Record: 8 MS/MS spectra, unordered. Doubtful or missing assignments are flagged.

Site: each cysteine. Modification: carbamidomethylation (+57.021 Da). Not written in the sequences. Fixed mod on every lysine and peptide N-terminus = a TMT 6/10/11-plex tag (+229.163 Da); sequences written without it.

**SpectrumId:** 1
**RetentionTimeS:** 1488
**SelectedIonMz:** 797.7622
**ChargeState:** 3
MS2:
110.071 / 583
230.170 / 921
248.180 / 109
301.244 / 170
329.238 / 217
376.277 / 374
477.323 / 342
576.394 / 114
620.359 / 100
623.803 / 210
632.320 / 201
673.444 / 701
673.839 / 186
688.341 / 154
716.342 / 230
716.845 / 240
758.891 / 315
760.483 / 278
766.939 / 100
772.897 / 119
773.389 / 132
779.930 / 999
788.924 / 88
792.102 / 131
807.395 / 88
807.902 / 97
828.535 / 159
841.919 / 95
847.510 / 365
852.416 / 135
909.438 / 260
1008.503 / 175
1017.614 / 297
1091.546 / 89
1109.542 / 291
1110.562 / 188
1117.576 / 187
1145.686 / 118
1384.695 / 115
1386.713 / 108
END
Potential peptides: unknown

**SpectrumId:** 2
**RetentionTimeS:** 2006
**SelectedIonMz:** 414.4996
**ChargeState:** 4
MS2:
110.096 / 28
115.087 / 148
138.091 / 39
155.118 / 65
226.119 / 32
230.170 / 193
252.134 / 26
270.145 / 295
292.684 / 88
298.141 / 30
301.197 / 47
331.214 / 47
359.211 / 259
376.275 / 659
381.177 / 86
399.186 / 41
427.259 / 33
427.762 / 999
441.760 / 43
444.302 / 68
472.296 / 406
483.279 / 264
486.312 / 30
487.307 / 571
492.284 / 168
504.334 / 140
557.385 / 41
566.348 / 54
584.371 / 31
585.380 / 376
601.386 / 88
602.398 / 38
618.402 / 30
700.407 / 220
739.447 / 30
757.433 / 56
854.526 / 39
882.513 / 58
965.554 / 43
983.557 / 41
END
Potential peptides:
- ELLDT(-h2o)VTAPQK | 0.55
- ELLDTVT(-h2o)APQK | 0.30
The peaks do not settle the modification site.
Peaks accounted for for the first candidate: internal-PQ (226.119), tag ion (230.170), internal-TAP-18 (252.134), internal-TAP (270.145), y3-17(2+) (292.684), internal-DT(-h2o)V (298.141), y3(2+) (301.197), a1 (331.214), b1 (359.211), y1 (376.275), internal-DT(-h2o)VT (399.186), a2 (444.302), b2 (472.296), y2-17 (487.307), y2 (504.334), a3 (557.385), b3 (585.380), y3 (601.386), b4 (700.407), y6-18 (854.526), b6 (882.513), b7-18 (965.554), b7 (983.557)

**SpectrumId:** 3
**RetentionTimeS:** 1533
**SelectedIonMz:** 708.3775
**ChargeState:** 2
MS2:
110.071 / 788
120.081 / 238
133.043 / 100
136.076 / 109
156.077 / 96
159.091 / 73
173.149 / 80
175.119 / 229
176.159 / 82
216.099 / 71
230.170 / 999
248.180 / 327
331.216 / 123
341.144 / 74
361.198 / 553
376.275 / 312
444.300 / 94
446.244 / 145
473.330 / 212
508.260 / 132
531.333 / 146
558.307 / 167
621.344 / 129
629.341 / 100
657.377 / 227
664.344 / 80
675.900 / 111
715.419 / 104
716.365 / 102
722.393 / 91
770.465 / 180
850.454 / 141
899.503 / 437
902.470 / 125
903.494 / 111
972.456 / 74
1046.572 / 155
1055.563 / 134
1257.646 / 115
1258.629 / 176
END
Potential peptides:
- TLSPSPQDWR | 0.99
Formula: C60[13C]4H99N16[15N]O19
Error: -0.2 ppm
Bond coverage: 6 of 9
Peaks accounted for: Imm-W (159.091), y1 (175.119), tag ion (230.170), b1 (331.216), y2 (361.198), b2 (444.300), b3 (531.333), b5 (715.419), y8 (972.456), b8 (1055.563)

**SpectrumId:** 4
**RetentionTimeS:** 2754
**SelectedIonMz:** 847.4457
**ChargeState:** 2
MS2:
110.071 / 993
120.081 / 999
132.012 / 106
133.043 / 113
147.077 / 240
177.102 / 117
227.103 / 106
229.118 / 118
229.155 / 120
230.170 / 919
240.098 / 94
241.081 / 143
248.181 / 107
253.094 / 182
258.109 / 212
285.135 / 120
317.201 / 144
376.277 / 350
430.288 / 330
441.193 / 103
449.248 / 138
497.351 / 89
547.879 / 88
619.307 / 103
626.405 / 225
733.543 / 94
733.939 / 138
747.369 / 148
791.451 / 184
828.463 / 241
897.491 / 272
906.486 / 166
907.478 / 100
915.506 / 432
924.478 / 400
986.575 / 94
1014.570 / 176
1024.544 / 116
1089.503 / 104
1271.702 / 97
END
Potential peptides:
- SLPVSDSVLSGFEQ | 0.99
Formula: C72[13C]4H121N16[15N]O26
Error: -0.3 ppm
Bond coverage: 8 of 13
Peaks accounted for: Imm-F (120.081), y1 (147.077), tag ion (230.170), y2-18 (258.109), b1 (317.201), b2 (430.288), b4 (626.405), b6 (828.463), b7-18 (897.491), b7 (915.506), a8 (986.575), b8 (1014.570), b11 (1271.702)

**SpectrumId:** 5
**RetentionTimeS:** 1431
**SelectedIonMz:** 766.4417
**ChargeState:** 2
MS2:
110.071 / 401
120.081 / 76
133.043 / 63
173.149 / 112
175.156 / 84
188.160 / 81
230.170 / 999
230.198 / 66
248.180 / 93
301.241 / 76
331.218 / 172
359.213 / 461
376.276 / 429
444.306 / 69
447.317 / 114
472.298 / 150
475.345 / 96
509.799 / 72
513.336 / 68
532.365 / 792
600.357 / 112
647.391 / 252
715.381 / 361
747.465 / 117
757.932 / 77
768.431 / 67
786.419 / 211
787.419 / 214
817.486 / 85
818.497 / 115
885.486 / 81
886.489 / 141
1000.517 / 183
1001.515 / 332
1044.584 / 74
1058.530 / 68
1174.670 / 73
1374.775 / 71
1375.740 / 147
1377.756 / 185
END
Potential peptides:
- EIQN(deam)AVN(deam)GVK | 0.98
Formula: C61[13C]8H116N14[15N]2O22
Error: +1.9 ppm
Bond coverage: 9 of 9
Peaks accounted for: tag ion (230.170), a1 (331.218), b1 (359.213), y1 (376.276), a2 (444.306), b2 (472.298), y2 (475.345), y3 (532.365), b3 (600.357), y4 (647.391), b4 (715.381), precursor-17(2+) (757.932), b5 (786.419), b5+i (787.419), b6 (885.486), b7 (1000.517)

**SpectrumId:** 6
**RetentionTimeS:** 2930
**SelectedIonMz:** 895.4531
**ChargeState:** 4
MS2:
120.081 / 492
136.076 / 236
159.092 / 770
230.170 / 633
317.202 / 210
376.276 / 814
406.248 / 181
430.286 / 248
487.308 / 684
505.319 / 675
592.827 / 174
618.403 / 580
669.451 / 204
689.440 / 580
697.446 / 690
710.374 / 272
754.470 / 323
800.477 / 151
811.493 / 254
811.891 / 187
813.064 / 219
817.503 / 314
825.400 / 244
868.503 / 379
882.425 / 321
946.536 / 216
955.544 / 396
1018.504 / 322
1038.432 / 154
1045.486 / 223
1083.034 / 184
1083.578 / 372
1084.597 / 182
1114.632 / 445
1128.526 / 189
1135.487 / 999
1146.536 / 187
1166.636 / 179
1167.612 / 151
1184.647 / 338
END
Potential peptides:
- SLGPLGGGSQTWEGSGVLPCVGTPAEQALEK, carrying a calcium ion in place of two protons (+37.947 Da) at an undetermined site | 0.90
Peaks accounted for: Imm-W (159.092), tag ion (230.170), b1 (317.202), y1 (376.276), b2 (430.286), b3 (487.308), y2 (505.319), y3 (618.403), a5 (669.451), y4 (689.440), b5 (697.446), b6 (754.470), y5-17 (800.477), b7 (811.493), y5 (817.503), b8 (868.503), y6 (946.536), b9 (955.544), y8 (1114.632), b11-18 (1166.636), b11-17 (1167.612), b11 (1184.647)

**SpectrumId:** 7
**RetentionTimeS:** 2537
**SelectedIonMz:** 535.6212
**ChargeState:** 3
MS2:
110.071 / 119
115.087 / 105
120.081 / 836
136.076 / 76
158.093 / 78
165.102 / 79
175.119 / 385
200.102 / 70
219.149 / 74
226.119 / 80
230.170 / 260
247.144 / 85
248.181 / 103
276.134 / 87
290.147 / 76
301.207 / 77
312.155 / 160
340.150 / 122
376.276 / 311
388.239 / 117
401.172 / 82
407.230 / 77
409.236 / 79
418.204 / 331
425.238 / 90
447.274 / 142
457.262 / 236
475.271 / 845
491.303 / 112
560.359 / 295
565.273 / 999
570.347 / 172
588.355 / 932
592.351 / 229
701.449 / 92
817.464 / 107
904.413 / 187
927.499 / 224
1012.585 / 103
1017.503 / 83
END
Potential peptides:
- ASSIIDE(-h2o)LFQDR | 0.45
- ASSIID(-h2o)ELFQDR | 0.45
The peaks do not settle the modification site.
Peaks accounted for for the first candidate: Imm-F (120.081), y1-17 (158.093), y1 (175.119), tag ion (230.170), internal-FQ (276.134), y2 (290.147), b1 (301.207), internal-IDE(-h2o) (340.150), b2 (388.239), y3 (418.204), a3 (447.274), b3-18 (457.262), b3 (475.271), a4 (560.359), y4 (565.273), b4-18 (570.347), b4 (588.355), y7 (904.413), b7 (927.499), y8 (1017.503)

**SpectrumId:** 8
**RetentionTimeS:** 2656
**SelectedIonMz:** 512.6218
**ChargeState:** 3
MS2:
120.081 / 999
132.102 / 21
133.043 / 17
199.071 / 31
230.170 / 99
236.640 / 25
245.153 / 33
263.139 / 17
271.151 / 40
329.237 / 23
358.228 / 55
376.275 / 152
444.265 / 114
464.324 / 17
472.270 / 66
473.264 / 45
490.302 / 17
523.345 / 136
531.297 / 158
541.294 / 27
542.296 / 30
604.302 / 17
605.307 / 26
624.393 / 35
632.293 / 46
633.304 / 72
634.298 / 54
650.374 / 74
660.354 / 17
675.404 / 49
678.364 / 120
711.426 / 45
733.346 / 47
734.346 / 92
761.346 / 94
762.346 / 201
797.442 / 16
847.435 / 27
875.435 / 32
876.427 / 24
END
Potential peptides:
- VN(deam)SFFSTFK | 0.99
Formula: C68[13C]8H112N12[15N]2O19
Error: -0.1 ppm
Bond coverage: 8 of 8
Peaks accounted for: Imm-F (120.081), tag ion (230.170), b1 (329.237), y1 (376.275), b2 (444.265), y2 (523.345), b3 (531.297), y8(2+) (604.302), y3 (624.393), a4 (650.374), b4-18 (660.354), b4 (678.364), y4 (711.426)

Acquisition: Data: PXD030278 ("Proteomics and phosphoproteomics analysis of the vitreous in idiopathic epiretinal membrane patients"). The origin of the sample is Homo sapiens. Vitreous lysed with protease and phosphatase inhibitors, acetone-precipitated, trypsin-digested, TMT-labelled, high-pH RP fractionated into 9 fractions, IMAC phosphopeptide enrichment; nanoLC-MS/MS on Orbitrap Exploris 480 with FAIMS, DDA HCD. The proteins were cleaved with trypsin. Fragmentation by HCD; spectra measured on Orbitrap Exploris 480.